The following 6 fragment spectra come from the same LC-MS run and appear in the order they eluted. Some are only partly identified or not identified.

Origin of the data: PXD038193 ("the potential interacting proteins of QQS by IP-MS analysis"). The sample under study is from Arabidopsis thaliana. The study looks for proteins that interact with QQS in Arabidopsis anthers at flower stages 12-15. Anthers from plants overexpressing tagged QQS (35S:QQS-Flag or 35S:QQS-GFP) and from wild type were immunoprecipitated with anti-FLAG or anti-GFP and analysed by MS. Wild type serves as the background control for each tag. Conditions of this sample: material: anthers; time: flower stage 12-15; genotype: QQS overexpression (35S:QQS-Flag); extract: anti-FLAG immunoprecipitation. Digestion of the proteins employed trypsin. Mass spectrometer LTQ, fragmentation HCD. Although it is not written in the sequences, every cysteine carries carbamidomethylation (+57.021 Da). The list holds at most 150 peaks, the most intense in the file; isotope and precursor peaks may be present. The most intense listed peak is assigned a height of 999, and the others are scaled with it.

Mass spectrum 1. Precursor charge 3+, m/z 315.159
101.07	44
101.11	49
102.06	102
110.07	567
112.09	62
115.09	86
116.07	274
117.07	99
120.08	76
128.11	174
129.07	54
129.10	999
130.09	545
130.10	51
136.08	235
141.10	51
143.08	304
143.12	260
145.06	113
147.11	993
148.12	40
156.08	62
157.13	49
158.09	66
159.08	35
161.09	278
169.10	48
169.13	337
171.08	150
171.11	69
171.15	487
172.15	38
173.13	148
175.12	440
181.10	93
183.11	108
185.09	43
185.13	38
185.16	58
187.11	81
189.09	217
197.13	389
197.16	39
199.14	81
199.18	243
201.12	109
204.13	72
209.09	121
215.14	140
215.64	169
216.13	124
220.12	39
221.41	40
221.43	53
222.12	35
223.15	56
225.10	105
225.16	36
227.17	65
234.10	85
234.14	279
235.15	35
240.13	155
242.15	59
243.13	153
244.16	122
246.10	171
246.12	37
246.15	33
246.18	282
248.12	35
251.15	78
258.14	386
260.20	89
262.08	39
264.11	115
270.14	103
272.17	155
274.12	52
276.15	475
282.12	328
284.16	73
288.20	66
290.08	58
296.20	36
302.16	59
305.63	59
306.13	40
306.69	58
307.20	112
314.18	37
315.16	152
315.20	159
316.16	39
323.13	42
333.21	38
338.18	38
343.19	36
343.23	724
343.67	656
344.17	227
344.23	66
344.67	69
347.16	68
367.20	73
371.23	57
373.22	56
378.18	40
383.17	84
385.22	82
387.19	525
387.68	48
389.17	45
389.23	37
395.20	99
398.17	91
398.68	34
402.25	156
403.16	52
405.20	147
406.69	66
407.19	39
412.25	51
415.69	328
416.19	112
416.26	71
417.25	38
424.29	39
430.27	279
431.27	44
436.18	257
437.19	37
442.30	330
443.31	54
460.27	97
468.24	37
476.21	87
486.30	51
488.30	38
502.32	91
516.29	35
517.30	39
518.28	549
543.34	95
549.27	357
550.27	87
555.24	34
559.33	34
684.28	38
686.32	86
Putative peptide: IGSHLCEK (prob. 99%)
Mods: only the fixed ones; Molecular formula: C39H66N12O13S; Theoretical neutral mass: 942.4593 Da; Bonds covered: 7 of 7; Stretches of unproven order: none
Ions assigned: 101.11 imm. K, 102.06 imm. E, 110.07 imm. H, 129.10 y1-18, 130.09 y1-17, 130.10 y1-18 M+1, 143.12 a2, 147.11 y1, 148.12 y1 M+1, 171.11 b2, 240.13 b3-18, 258.14 b3, 264.11 internal GSH-18, 276.15 y2, 282.12 internal GSH, 315.16 parent^3, 338.18 internal SHL, 343.67 y5^2, 344.17 y5^2 M+1, 378.18 y6-18^2, 387.19 y6^2, 387.68 y6^2 M+1, 395.20 b4, 403.16 internal LCE, 406.69 y7-18^2, 407.19 y7-18^2 M+1, 415.69 y7^2, 416.19 y7^2 M+1, 436.18 y3, 437.19 y3 M+1, 549.27 y4, 550.27 y4 M+1, 686.32 y5

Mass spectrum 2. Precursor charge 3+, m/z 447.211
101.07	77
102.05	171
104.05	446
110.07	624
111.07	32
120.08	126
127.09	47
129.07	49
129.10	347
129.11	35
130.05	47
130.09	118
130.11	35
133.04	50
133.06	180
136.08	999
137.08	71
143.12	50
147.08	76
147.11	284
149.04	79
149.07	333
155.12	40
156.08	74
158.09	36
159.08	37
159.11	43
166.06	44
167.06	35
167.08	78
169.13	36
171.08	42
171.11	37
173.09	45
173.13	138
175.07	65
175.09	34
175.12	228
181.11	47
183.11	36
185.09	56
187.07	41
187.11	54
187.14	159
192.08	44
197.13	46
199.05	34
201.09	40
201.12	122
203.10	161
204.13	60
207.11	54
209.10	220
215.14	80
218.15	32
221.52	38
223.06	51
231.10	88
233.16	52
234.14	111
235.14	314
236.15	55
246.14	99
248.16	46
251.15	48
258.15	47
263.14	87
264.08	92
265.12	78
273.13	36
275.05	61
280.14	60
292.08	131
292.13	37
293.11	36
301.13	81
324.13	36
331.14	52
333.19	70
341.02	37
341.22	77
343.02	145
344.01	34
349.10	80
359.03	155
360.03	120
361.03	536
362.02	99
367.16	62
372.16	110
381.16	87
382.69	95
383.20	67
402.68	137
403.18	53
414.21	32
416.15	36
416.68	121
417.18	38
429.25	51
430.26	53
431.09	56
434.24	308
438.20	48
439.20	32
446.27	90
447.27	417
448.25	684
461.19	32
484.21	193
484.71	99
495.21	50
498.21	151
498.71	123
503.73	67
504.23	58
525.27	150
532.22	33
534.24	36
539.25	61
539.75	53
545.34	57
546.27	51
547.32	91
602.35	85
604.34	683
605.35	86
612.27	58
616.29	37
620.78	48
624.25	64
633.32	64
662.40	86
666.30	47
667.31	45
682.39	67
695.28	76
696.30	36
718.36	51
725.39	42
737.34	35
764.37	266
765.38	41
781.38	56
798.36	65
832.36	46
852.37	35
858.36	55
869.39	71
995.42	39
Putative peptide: VYAHAHDYHIN (prob. 99%)
Mods: none; Molecular formula: C61H82N18O17; Theoretical neutral mass: 1338.6105 Da; Bonds covered: 10 of 10; Stretches of unproven order: none
Ions assigned: 110.07 imm. H, 111.07 imm. H M+1, 133.06 y1, 136.08 imm. Y, 137.08 imm. Y M+1, 235.14 a2, 236.15 a2 M+1, 246.14 y2, 263.14 b2, 280.14 internal AHA, 324.13 internal AHD, 331.14 y5^2, 372.16 internal YAH, 383.20 y3, 414.21 internal YHI, 461.19 internal HAHD, 495.21 y8-17^2, 503.73 y8^2, 504.23 y8^2 M+1, 539.25 y9^2, 539.75 y9^2 M+1, 546.27 y4, 612.27 y10-17^2, 620.78 y10^2, 798.36 y6, 852.37 y7-17, 869.39 y7

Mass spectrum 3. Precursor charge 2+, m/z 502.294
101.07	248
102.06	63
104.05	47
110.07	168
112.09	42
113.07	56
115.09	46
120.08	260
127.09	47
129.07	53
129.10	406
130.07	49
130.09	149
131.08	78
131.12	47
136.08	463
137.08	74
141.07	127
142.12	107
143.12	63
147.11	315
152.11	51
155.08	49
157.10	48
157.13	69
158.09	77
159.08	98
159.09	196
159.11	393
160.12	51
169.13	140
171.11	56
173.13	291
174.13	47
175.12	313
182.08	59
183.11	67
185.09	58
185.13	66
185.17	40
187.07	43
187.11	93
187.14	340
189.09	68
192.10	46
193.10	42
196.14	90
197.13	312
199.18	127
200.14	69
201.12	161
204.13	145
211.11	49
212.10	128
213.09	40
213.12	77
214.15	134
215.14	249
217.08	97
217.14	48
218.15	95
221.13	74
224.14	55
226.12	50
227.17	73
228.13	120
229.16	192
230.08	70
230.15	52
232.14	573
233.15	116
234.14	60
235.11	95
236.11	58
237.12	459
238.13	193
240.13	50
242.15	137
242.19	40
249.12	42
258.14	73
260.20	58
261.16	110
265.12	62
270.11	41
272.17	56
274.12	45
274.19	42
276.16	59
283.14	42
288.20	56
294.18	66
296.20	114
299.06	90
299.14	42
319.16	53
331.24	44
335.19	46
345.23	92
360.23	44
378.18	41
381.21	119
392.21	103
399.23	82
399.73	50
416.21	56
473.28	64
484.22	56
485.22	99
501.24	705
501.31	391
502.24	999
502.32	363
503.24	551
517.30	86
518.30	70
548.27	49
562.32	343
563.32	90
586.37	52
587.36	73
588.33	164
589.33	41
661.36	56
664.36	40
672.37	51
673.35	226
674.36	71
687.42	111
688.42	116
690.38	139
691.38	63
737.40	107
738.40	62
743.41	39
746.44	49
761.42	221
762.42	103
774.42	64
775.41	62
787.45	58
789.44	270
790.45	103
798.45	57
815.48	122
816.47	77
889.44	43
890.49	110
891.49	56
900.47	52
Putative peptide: LTVQGLGTSK (prob. 99%)
Mods: none; Molecular formula: C43H78N12O15; Theoretical neutral mass: 1002.5710 Da; Bonds covered: 8 of 9; Stretches of unproven order: G5-L6
Ions assigned: 101.07 imm. Q, 129.10 y1-18, 130.09 y1-17, 147.11 y1, 187.14 a2, 197.13 b2-18, 215.14 b2, 228.13 internal GLG, 234.14 y2, 296.20 b3-18, 335.19 y3, 392.21 y4, 562.32 y6, 563.32 y6 M+1, 672.37 y7-18, 673.35 y7-17, 674.36 y7-17 M+1, 690.38 y7, 691.38 y7 M+1, 789.44 y8, 790.45 y8 M+1, 890.49 y9

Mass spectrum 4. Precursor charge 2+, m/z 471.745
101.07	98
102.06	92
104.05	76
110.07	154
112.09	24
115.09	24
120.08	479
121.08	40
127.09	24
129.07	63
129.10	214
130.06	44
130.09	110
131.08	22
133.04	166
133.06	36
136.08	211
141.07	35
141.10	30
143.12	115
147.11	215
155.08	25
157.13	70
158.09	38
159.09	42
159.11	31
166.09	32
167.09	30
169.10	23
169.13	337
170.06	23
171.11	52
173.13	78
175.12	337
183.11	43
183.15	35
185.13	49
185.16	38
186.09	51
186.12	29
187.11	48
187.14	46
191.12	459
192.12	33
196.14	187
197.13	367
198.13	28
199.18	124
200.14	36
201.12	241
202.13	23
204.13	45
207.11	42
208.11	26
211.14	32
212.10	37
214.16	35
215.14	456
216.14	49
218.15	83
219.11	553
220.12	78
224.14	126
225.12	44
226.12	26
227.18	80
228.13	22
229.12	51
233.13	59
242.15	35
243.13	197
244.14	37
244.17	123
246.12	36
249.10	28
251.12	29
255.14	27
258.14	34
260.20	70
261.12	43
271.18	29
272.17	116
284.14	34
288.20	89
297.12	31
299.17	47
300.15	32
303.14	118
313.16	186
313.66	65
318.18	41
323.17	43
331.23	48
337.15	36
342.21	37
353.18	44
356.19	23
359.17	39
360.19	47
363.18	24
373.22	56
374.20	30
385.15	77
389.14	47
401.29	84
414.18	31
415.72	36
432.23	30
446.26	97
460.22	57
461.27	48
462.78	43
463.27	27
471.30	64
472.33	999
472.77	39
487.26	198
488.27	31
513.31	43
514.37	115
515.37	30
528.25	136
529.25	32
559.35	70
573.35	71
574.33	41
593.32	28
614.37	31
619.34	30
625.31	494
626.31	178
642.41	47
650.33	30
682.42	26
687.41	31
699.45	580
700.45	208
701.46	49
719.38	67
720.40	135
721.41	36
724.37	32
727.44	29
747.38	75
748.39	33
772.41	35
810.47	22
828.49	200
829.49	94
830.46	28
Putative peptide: AFVPPQHF (prob. 95%)
Mods: none; Molecular formula: C47H63N11O10; Theoretical neutral mass: 941.4759 Da; Bonds covered: 5 of 7; Stretches of unproven order: A1-F2, P5-Q6
Ions assigned: 101.07 imm. Q, 110.07 imm. H, 120.08 imm. F, 121.08 imm. F M+1, 166.09 y1, 191.12 a2, 192.12 a2 M+1, 219.11 b2, 220.12 b2 M+1, 303.14 y2, 313.16 y5^2, 313.66 y5^2 M+1, 318.18 b3, 323.17 internal PPQ, 414.18 y3-17, 528.25 y4, 529.25 y4 M+1, 625.31 y5, 626.31 y5 M+1, 724.37 y6

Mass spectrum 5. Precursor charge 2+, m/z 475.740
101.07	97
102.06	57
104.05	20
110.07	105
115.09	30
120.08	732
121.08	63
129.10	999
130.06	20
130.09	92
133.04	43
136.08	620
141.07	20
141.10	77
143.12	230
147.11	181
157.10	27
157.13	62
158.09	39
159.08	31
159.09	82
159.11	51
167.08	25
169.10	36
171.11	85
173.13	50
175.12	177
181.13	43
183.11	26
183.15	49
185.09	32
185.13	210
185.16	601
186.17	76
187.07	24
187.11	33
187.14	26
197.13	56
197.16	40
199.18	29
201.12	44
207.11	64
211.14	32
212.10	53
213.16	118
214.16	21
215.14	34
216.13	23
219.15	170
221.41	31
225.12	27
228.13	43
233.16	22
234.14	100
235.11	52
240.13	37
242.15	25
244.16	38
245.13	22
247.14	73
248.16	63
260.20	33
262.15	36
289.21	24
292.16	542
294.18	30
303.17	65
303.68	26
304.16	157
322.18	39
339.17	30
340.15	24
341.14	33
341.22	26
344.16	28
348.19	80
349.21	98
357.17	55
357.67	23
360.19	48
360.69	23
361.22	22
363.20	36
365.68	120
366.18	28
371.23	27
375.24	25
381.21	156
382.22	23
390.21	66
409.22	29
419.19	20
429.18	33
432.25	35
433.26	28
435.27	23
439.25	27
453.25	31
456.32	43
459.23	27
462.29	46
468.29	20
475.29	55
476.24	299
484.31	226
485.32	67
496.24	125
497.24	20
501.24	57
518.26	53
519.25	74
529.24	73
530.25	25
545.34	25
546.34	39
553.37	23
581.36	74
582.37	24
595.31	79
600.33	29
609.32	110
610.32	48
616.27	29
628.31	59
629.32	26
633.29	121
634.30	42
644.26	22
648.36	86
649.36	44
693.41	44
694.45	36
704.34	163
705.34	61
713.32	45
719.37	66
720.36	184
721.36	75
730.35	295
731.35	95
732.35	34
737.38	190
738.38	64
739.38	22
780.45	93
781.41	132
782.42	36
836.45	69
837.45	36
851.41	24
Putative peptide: VFWVDER (prob. 25%)
Ions assigned: 102.06 imm. E, 120.08 imm. F, 121.08 imm. F M+1, 158.09 y1-17, 159.09 imm. W, 175.12 y1, 219.15 a2, 247.14 b2, 304.16 y2, 344.16 y5-17^2, 419.19 y3, 518.26 y4, 704.34 y5, 705.34 y5 M+1

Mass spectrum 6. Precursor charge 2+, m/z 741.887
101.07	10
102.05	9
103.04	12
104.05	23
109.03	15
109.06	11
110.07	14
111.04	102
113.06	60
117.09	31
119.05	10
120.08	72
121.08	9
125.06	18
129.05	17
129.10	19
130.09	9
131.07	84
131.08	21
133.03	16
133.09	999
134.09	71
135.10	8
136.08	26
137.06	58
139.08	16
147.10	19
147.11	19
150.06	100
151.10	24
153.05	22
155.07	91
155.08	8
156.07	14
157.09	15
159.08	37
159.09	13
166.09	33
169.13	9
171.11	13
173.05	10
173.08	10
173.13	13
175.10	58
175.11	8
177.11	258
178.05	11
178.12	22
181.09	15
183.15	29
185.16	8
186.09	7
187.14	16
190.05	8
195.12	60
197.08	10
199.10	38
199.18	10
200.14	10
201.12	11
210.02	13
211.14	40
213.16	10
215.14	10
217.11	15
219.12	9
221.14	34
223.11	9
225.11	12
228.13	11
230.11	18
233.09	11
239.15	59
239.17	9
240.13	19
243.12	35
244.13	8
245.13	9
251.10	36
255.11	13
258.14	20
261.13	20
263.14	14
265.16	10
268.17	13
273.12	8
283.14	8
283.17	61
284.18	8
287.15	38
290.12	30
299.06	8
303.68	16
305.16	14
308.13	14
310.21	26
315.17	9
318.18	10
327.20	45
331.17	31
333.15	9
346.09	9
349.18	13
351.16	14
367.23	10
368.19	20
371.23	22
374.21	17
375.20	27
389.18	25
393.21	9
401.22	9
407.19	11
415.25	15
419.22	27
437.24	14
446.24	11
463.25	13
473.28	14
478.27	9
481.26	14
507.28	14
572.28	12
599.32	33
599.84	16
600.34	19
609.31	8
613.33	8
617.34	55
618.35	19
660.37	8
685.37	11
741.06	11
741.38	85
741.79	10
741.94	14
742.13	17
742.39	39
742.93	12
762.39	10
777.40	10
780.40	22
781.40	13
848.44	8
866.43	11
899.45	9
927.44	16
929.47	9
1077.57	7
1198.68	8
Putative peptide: GSIGAGFIYPLVGTM (prob. 90%)
Mods: none; Molecular formula: C69H107N15O19S; Theoretical neutral mass: 1481.7588 Da; Bonds covered: 8 of 14; Stretches of unproven order: G1-I3, A5-I8, P10-L11
Ions assigned: 104.05 imm. M, 120.08 imm. F, 121.08 imm. F M+1, 136.08 imm. Y, 150.06 y1, 233.09 y2-18, 240.13 b3-18, 251.10 y2, 258.14 b3, 290.12 y3-18, 308.13 y3, 315.17 b4, 368.19 b5-18, 389.18 y4-18, 407.19 y4, 572.28 b7-18, 599.32 y6-18, 617.34 y6, 618.35 y6 M+1, 685.37 b8-18, 762.39 y7-18, 780.40 y7, 781.40 y7 M+1, 848.44 b9-18, 866.43 b9